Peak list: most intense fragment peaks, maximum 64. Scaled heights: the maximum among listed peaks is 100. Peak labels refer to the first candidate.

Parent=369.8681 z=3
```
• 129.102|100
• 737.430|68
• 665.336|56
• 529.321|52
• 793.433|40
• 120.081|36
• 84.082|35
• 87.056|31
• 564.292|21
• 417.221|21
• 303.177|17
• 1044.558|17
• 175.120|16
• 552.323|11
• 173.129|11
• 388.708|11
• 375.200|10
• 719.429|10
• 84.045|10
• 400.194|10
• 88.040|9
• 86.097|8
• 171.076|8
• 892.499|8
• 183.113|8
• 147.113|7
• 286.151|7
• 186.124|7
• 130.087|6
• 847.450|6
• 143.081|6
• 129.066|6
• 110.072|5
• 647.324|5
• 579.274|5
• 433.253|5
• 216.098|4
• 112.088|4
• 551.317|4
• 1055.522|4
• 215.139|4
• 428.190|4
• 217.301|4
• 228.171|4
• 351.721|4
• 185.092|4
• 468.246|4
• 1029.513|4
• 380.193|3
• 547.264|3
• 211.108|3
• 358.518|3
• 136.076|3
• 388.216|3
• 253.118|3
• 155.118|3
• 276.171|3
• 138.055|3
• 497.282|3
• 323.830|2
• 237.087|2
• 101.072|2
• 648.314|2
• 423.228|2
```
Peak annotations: 84.045 immonium Q-NH3; 84.082 immonium K-NH3; 87.056 a1; 101.072 immonium Q; 112.088 immonium R-NH3; 120.081 immonium F; 175.120 y1; 216.098 b2; 286.151 y2-NH3; 303.177 y2; 388.216 y6-H2O²⁺; 388.708 y6-NH3²⁺; 400.194 y3-NH3; 417.221 y3; 497.282 y8²⁺; 547.264 y4-NH3; 564.292 y4; 647.324 y5-H2O; 648.314 y5-NH3; 665.336 y5; 793.433 y6; 892.499 y7
Top hit: NTVKTFNQR - 0.99
Calculated monoisotopic mass: 1106.5833 Da
Precursor error: -0.7 ppm
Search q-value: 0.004
Protein's organism: Homo sapiens
Neutral mass: 1106.582 Da

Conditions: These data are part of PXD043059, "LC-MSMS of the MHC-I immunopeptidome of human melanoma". The biological material was derived from Homo sapiens. Sample details: extract: MHC class I immunoprecipitated peptides. The peptides were not produced by a protease digestion step. Analysis was carried out on orbitrap.